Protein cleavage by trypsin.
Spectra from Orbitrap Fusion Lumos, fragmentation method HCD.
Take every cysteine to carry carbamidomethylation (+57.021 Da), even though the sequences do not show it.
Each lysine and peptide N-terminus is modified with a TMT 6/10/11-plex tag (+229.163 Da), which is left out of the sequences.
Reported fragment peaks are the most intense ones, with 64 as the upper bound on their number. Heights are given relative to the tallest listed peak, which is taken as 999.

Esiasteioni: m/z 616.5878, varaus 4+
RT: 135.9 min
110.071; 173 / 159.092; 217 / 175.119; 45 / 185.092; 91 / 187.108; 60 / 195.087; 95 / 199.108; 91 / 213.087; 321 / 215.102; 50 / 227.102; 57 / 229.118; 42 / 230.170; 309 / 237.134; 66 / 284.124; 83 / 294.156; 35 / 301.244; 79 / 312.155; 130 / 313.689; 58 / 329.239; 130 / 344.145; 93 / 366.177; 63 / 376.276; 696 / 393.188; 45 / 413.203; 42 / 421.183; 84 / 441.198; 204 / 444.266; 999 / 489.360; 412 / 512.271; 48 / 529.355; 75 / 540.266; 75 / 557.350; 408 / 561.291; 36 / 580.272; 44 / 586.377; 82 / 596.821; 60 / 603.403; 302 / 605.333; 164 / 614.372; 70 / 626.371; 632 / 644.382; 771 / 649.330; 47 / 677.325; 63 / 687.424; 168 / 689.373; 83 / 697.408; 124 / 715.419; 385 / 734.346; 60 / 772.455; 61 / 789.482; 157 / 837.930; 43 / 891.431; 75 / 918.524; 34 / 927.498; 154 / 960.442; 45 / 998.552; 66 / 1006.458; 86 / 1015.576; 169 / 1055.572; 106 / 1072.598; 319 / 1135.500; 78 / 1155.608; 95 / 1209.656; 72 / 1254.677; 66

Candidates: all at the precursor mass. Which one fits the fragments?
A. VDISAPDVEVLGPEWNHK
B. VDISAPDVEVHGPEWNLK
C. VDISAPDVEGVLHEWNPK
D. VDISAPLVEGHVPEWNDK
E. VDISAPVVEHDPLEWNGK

Answer: B (VDISAPDVEVHGPEWNLK). Matched b and y ions: 11 for A, 18 for B, 8 for C, 6 for D and 7 for E.

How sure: almost certain
Annotation: imm H at 110.071; imm W at 159.092; int PD-CO at 185.092; int DV-CO at 187.108; int HG at 195.087; int PE-CO at 199.108; int PD at 213.087; int DV at 215.102; int PE at 227.102; int DI at 229.118; tag ion at 230.170; int VH at 237.134; int APD at 284.124; int VHG at 294.156; a1 at 301.244; int PDV at 312.155; b1 at 329.239; int DVE at 344.145; int EVH at 366.177; y1 at 376.276; int HGPE at 421.183; int PDVE at 441.198; b2 at 444.266; y2 at 489.360; a3 at 529.355; int PDVEV at 540.266; b3 at 557.350; y3-NH3 at 586.377; y8-NH3++ at 596.821; y3 at 603.403; y8++ at 605.333; b4-H2O at 626.371; b4 at 644.382; int PDVEVH at 677.325; a5 at 687.424; b5-H2O at 697.408; b5 at 715.419; y4-NH3 at 772.455; y4 at 789.482; b14++ at 837.930; y5 at 918.524; b7 at 927.498; y6-NH3 at 998.552; y6 at 1015.576; y7-NH3 at 1055.572; y7 at 1072.598; b9 at 1155.608; y8 at 1209.656; b10 at 1254.677